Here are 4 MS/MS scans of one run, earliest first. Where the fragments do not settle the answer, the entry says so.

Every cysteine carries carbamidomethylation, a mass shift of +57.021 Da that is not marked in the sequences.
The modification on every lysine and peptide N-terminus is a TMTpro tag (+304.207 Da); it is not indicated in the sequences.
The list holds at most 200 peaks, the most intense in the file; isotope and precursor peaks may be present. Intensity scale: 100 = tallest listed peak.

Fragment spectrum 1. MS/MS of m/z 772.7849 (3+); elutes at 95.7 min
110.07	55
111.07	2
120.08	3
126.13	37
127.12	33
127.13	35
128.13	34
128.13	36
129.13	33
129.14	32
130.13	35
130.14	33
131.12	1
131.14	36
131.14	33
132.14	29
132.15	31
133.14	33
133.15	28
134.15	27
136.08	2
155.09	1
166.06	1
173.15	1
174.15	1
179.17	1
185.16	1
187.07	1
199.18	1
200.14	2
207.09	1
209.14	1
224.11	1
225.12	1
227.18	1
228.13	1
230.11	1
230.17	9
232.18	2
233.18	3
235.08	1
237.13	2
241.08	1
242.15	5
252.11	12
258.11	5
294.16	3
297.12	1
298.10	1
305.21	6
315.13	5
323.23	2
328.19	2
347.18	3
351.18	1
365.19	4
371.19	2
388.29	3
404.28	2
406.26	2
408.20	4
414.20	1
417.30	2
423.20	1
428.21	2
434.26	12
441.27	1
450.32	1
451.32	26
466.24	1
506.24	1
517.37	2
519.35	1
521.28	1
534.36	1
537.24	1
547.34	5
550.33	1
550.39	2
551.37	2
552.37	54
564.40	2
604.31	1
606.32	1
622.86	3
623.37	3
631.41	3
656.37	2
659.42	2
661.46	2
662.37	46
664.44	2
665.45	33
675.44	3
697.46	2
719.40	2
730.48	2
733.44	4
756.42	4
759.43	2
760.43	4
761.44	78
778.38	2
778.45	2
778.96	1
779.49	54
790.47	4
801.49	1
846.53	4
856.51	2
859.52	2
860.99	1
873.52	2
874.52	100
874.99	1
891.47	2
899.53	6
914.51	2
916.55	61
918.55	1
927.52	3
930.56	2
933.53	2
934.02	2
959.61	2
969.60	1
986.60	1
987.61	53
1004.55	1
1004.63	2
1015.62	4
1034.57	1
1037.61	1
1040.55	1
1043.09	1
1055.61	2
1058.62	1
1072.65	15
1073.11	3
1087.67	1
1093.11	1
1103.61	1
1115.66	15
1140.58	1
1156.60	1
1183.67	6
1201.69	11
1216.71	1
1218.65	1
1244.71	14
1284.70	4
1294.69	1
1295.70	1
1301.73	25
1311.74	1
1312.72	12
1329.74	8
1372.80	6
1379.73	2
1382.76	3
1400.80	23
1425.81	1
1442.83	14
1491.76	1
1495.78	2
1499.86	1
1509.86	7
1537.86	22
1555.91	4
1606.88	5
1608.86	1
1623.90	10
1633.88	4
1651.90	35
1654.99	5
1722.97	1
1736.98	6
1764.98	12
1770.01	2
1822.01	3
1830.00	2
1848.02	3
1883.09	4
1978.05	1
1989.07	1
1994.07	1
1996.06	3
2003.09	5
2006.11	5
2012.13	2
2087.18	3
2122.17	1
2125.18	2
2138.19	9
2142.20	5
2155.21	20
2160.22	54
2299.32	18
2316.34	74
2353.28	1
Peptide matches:
- ELDVIIQEGVHNITK (confident)
Share of listed intensity explained: 85%
Protein match: ATP-dependent RNA helicase SUPV3L1, mitochondrial (Supv3l1, Q5EBA1)
Location: 661-675
Measured neutral mass: 2315.333 Da
Ions assigned: 874.52 [b5], 761.44 [b4], 2316.34 [precursor], 916.55 [y5], 110.07 [imm H], 552.37 [y2], 779.49 [y4], 987.61 [b6], 662.37 [b3], 126.13 [reporter ion], 131.14 [reporter ion], 128.13 [reporter ion], 127.13 [reporter ion], 1651.90 [b12], 130.13 [reporter ion], 128.13 [reporter ion], 129.13 [reporter ion], 665.45 [y3], 127.12 [reporter ion], 133.14 [reporter ion], 131.14 [reporter ion], 130.14 [reporter ion], 129.14 [reporter ion], 132.15 [reporter ion], 132.14 [reporter ion], 133.15 [reporter ion], 134.15 [reporter ion], 451.32 [y1], 1301.73 [b9], 1400.80 [b10], 1537.86 [b11], 1115.66 [b7], 1072.65 [y7], 1244.71 [b8], 1442.83 [y10], 434.26 [b1], 252.11 [HN internal], 1312.72 [y9-NH3], 1764.98 [b13], 1201.69 [y8], 1623.90 [a12], 1329.74 [y9], 1509.86 [a11], 899.53 [y5-NH3], 305.21 [tag ion], 1183.67 [y8-H2O], 1372.80 [a10], 1736.98 [a13], 258.11 [QE internal], 547.34 [b2], 315.13 [QEG internal], 242.15 [IQ internal], 1654.99 [y12], 1015.62 [y6], 1284.70 [b9-NH3], 846.53 [a5], 1633.88 [b12-H2O], 1883.09 [y14], 760.43 [b11-H2O^2], 733.44 [a4], 1555.91 [y11], 365.19 [HNI internal], 408.20 [GVHN internal], 1848.02 [b14-H2O], 294.16 [GVH internal], 371.19 [IQE internal], 406.26 [a1], 111.07 [imm H isotope], 856.51 [b5-H2O], 933.53 [b14^2], 328.19 [LDV internal], 656.37 [y9-H2O^2], 1055.61 [y7-NH3], 959.61 [a6], 200.14 [NI-CO internal], 428.21 [IQEG internal], 237.13 [VH internal], 1770.01 [y13], 1311.74 [y9-H2O], 414.20 [QEGV internal], 1425.81 [y10-NH3], 1216.71 [a8], 441.27 [LDVI internal], 534.36 [y2-H2O], 519.35 [a2], 297.12 [QEG-H2O internal], 423.20 [EGVH internal], 466.24 [HNIT internal], 187.07 [EG internal], 209.14 [VH-CO internal], 224.11 [HN-CO internal], 227.18 [II internal], 351.18 [VHN internal], 969.60 [b6-H2O], 230.11 [QE-CO internal], 228.13 [NI internal], 1087.67 [a7], 199.18 [II-CO internal]

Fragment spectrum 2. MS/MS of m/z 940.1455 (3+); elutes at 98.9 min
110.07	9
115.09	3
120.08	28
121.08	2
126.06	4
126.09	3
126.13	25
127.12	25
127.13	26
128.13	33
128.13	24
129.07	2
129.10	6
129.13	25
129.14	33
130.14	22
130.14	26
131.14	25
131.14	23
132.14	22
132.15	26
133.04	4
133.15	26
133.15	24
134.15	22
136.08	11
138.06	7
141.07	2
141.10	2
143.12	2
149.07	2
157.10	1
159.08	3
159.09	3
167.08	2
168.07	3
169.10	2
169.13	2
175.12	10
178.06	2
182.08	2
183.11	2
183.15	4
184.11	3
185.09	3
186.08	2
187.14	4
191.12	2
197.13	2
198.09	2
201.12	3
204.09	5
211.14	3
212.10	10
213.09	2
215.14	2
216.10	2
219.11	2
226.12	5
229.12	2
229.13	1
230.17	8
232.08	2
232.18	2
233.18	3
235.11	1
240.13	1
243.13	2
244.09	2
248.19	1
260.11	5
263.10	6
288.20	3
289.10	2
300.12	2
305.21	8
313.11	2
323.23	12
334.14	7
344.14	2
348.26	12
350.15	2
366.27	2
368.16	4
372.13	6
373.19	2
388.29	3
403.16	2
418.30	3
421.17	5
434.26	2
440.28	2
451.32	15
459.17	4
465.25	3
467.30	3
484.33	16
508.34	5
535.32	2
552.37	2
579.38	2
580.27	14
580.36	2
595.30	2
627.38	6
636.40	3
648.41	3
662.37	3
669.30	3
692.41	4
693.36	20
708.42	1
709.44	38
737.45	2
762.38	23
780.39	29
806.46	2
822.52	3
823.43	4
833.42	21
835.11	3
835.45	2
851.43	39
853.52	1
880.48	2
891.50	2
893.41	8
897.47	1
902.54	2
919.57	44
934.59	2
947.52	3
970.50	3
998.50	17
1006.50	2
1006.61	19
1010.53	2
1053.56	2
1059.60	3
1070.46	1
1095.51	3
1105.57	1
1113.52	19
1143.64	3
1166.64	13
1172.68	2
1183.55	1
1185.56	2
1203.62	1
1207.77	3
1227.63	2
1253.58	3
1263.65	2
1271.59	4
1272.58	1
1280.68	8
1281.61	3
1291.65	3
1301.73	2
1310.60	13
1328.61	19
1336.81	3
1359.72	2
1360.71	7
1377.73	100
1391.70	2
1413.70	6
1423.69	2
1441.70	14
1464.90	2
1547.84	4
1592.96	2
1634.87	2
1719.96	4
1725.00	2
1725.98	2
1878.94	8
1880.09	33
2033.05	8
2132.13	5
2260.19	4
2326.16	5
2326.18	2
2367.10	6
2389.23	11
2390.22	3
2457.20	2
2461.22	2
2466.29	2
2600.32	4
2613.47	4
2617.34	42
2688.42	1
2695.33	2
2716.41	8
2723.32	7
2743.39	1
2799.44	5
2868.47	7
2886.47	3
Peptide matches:
- CDLSAFDASGLPNCSPLPQPVLR (confident)
Share of listed intensity explained: 70%
Measured neutral mass: 2817.415 Da
Ions assigned: 1377.73 [y12], 919.57 [y8], 851.43 [b5], 709.44 [y6], 128.13 [reporter ion], 129.14 [reporter ion], 780.39 [b4], 120.08 [imm F], 132.15 [reporter ion], 133.15 [reporter ion], 130.14 [reporter ion], 127.13 [reporter ion], 131.14 [reporter ion], 126.13 [reporter ion], 129.13 [reporter ion], 127.12 [reporter ion], 128.13 [reporter ion], 133.15 [reporter ion], 131.14 [reporter ion], 762.38 [b4-H2O], 134.15 [reporter ion], 130.14 [reporter ion], 132.14 [reporter ion], 833.42 [b5-H2O], 693.36 [b3], 1328.61 [b10], 1006.61 [y9], 1113.52 [b7], 998.50 [b6], 484.33 [y4], 580.27 [b2], 1441.70 [b11], 1310.60 [b10-H2O], 1166.64 [y10], 212.10 [PN internal], 175.12 [y1], 1280.68 [y11], 305.21 [tag ion], 334.14 [AFD internal], 1360.71 [y12-NH3], 372.13 [PNC internal], 263.10 [FD internal], 1413.70 [a11], 421.17 [SAFD internal], 226.12 [PQ internal], 1547.84 [y14], 459.17 [PNCS internal], 183.15 [LP-CO internal], 133.04 [imm C(cam)], 1271.59 [b9], 692.41 [y6-NH3], 823.43 [a5], 201.12 [LS internal], 211.14 [LP internal], 1095.51 [b7-H2O], 970.50 [a6], 669.30 [PNCSPL internal], 467.30 [y4-NH3], 184.11 [PN-CO internal], 288.20 [y2], 822.52 [y7], 465.25 [b1], 1253.58 [b9-H2O], 185.09 [SP internal], 159.08 [SA internal], 1634.87 [y15], 198.09 [ASG-H2O internal], 197.13 [PV internal], 229.12 [DL internal], 167.08 [SP-H2O internal], 535.32 [PQPVL internal], 191.12 [AF-CO internal], 121.08 [imm F isotope], 183.11 [LS-H2O internal], 216.10 [ASG internal], 1359.72 [y12-H2O], 1263.65 [y11-NH3], 219.11 [AF internal], 902.54 [y8-NH3], 169.13 [PV-CO internal], 1423.69 [b11-H2O], 141.07 [SA-H2O internal], 157.10 [SP-CO internal], 235.11 [FD-CO internal]

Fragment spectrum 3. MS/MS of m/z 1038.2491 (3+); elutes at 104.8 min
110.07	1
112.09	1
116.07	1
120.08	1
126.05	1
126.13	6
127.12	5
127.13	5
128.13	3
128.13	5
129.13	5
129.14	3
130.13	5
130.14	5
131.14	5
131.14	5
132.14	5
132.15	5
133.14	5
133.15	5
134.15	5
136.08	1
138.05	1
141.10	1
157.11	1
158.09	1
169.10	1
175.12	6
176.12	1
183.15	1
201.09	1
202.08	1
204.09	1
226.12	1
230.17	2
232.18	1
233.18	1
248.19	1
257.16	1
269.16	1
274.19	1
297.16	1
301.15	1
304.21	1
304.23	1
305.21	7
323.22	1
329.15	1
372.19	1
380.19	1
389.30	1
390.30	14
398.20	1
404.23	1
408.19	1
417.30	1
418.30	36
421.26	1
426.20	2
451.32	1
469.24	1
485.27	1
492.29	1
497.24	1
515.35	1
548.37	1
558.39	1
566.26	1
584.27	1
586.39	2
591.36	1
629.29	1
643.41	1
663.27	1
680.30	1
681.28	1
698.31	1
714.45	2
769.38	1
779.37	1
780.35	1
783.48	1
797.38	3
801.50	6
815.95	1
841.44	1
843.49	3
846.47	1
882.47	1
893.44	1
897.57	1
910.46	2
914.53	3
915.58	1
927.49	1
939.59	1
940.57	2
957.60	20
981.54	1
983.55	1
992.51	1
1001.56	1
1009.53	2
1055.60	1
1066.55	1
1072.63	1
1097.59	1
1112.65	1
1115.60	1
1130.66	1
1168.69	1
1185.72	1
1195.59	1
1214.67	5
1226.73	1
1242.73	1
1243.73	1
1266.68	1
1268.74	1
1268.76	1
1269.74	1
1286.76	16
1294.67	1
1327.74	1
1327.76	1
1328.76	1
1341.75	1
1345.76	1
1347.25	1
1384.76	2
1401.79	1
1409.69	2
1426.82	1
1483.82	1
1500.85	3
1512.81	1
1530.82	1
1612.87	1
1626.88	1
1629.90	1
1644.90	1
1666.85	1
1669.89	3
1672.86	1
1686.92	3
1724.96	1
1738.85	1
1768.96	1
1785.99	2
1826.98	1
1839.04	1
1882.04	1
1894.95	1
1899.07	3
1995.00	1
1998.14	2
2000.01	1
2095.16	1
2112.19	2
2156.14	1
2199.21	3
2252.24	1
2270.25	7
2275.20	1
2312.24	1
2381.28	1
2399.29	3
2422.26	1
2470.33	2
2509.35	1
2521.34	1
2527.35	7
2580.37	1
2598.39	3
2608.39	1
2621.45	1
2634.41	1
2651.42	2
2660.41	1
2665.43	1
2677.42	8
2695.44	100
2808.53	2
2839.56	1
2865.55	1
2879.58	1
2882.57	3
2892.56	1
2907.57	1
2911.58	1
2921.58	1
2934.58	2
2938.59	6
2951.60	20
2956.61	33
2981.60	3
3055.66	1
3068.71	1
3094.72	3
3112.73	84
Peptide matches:
- IPAGAEASNVLVGEVDTLDRPIVAFVR (confident)
Share of listed intensity explained: 79%
Protein match: Electroneutral sodium bicarbonate exchanger 1 (Slc4a8, Q6RVG2)
Location: 294-320
Measured neutral mass: 3111.725 Da
Ions assigned: 2695.44 [y26], 3112.73 [precursor], 418.30 [b1], 957.60 [y8], 1286.76 [y11], 390.30 [a1], 2677.42 [y26-H2O], 2270.25 [y21], 305.21 [tag ion], 2527.35 [y24], 801.50 [y7], 126.13 [reporter ion], 175.12 [y1], 127.13 [reporter ion], 132.15 [reporter ion], 132.14 [reporter ion], 127.12 [reporter ion], 130.14 [reporter ion], 128.13 [reporter ion], 129.13 [reporter ion], 130.13 [reporter ion], 131.14 [reporter ion], 133.14 [reporter ion], 131.14 [reporter ion], 134.15 [reporter ion], 1214.67 [b10], 133.15 [reporter ion], 1500.85 [y13], 2598.39 [y25], 2199.21 [y20], 129.14 [reporter ion], 1669.89 [y15-NH3], 2399.29 [y22], 128.13 [reporter ion], 1899.07 [y17], 1686.92 [y15], 914.53 [b7], 843.49 [b6], 940.57 [y8-NH3], 714.45 [b5], 2470.33 [y23], 2112.19 [y19], 1785.99 [y16], 1998.14 [y18], 586.39 [b3], 1384.76 [y12-NH3], 426.20 [PAGAE internal], 1115.60 [b9], 1001.56 [b8], 1269.74 [y11-NH3], 497.24 [PAGAEA internal], 1768.96 [y16-NH3], 1401.79 [y12], 2839.56 [b25], 643.41 [b4], 983.55 [b8-H2O], 297.16 [PAGA internal], 1882.04 [y17-NH3], 2095.16 [y19-NH3], 226.12 [PAG internal], 2312.24 [b20], 1097.59 [b9-H2O], 1426.82 [b12], 1612.87 [b14], 1072.63 [y9], 1055.60 [y9-NH3], 120.08 [imm F], 492.29 [y4], 2381.28 [y22-H2O], 2921.58 [b26-NH3], 591.36 [y5], 169.10 [PA internal], 274.19 [y2], 141.10 [PA-CO internal], 421.26 [y3], 1168.69 [y10-NH3], 2509.35 [y24-H2O], 1826.98 [b16], 157.11 [y1-H2O], 515.35 [b2], 1185.72 [y10], 2252.24 [y21-H2O], 2621.45 [b23], 158.09 [y1-NH3], 558.39 [a3], 257.16 [y2-NH3], 1327.76 [b11], 1328.76 [b11 isotope], 372.19 [ASNV internal], 176.12 [y1 isotope], 112.09 [imm R-NH3], 329.15 [AGAE internal], 202.08 [SN internal], 2580.37 [y25-H2O], 301.15 [SNV internal], 404.23 [y3-NH3], 201.09 [AE internal], 2156.14 [b19], 1268.74 [y11-H2O], 1629.90 [y14]

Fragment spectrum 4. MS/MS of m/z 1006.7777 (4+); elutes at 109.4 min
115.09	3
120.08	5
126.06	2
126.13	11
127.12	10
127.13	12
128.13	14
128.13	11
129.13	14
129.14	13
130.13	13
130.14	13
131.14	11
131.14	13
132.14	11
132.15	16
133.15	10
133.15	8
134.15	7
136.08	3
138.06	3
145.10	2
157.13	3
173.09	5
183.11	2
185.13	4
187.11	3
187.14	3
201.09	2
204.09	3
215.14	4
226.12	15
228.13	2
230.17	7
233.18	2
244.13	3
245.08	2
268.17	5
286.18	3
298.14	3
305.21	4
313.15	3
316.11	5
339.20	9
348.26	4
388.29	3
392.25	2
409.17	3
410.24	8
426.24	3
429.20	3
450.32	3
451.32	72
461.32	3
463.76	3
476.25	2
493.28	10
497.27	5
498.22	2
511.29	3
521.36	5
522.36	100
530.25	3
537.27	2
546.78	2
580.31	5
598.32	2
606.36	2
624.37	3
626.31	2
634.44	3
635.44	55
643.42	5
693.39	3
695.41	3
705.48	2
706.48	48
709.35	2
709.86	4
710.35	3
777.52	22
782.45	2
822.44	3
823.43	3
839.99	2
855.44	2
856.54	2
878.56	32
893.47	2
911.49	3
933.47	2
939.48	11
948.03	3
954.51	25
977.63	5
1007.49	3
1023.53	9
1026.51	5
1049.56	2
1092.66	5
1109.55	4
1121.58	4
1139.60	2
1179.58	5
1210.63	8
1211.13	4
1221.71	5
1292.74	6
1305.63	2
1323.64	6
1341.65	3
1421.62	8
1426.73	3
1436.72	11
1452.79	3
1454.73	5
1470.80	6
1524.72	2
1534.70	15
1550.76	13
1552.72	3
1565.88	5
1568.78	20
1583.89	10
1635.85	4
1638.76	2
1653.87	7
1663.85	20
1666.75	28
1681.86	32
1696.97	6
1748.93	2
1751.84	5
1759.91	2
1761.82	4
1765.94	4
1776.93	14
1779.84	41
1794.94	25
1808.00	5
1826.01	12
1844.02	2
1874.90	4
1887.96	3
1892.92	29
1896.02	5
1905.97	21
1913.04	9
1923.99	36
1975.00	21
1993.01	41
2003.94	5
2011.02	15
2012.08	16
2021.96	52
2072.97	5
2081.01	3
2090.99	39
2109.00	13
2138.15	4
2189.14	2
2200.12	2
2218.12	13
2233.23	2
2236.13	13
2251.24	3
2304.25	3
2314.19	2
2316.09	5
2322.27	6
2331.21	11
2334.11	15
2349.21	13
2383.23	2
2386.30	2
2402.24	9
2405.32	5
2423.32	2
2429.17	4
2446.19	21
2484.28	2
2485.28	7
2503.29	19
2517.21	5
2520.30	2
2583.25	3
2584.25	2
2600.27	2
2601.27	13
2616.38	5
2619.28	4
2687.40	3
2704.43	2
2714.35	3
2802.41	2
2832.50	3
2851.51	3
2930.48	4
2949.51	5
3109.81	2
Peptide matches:
- RLS(ph)NVS(ph)SSGSINLLESPQLATLAEDVTAALAK (unlikely)
- RLS(ph)NVSSS(ph)GSINLLESPQLATLAEDVTAALAK (unlikely)
- RLS(ph)NVSS(ph)SGSINLLESPQLATLAEDVTAALAK (unlikely)
Protein match: Microtubule-associated protein 2 (Map2, P15146)
Location: 1827-1858
Measured neutral mass: 4023.082 Da
Ions assigned for the first candidate: 522.36 [y2], 451.32 [y1], 635.44 [y3], 2021.96 [b15], 706.48 [y4], 1779.84 [b13], 2090.99 [b16-H2O], 1923.99 [b15-H3PO4], 1681.86 [b13-H3PO4], 878.56 [y6], 1892.92 [b14], 1666.75 [b12], 1794.94 [b14-H3PO4], 954.51 [b5], 777.52 [y5], 1568.78 [b12-H3PO4], 132.15 [reporter ion], 2334.11 [b18], 2011.02 [b16-H3PO4], 1534.70 [b11-H2O], 226.12 [PQ internal], 128.13 [reporter ion], 129.13 [reporter ion], 2109.00 [b16], 131.14 [reporter ion], 2601.27 [b21-H2O], 2236.13 [b18-H3PO4], 129.14 [reporter ion], 130.13 [reporter ion], 2349.21 [b19-H3PO4], 130.14 [reporter ion], 127.13 [reporter ion], 132.14 [reporter ion], 126.13 [reporter ion], 131.14 [reporter ion], 128.13 [reporter ion], 127.12 [reporter ion], 133.15 [reporter ion], 1023.53 [b6-H3PO4], 339.20 [PQL internal], 410.24 [PQLA internal], 1421.62 [b10-H2O], 1210.63 [b20-H3PO4^2], 133.15 [reporter ion], 134.15 [reporter ion], 1292.74 [y10], 2316.09 [b18-H2O], 1454.73 [b11-H3PO4], 316.11 [AED internal], 1092.66 [y8], 1221.71 [y9], 2003.94 [b15-H2O], 268.17 [LAT-H2O internal], 1751.84 [a13], 977.63 [y7], 173.09 [AT internal], 2949.51 [b25-H3PO4], 643.42 [b3-H3PO4], 305.21 [tag ion], 2429.17 [b19-H2O], 1211.13 [b20-H3PO4^2 isotope], 185.13 [LA internal], 1761.82 [b13-H2O], 215.14 [TL internal], 2619.28 [b21], 1874.90 [b14-H2O], 1552.72 [b11], 313.15 [SPQ internal], 1341.65 [b10-H3PO4], 2714.35 [b22-H2O], 286.18 [LAT internal], 244.13 [TAA internal], 461.32 [b1], 624.37 [PQLATL internal], 511.29 [PQLAT internal], 157.13 [LA-CO internal], 426.24 [SPQL internal], 2081.01 [a16], 187.14 [TL-CO internal], 429.20 [LAED internal], 201.09 [AE internal], 855.44 [b4], 228.13 [IN internal], 245.08 [ED internal], 856.54 [b5-H3PO4], 1524.72 [a11], 1638.76 [a12], 145.10 [AT-CO internal]

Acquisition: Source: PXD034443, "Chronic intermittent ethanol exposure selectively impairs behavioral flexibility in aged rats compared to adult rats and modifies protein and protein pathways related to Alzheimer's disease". Taxon: Rattus norvegicus. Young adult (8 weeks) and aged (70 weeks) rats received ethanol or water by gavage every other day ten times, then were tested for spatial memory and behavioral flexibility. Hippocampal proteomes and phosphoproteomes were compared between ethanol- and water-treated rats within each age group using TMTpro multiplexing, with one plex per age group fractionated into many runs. Sample details: material: hippocampus; time: young adult (8 weeks old at start); tmt mix: ethanol gavage and water gavage rats; fraction: 2. Proteins were proteolysed with trypsin. Instrument of acquisition: Q Exactive HF.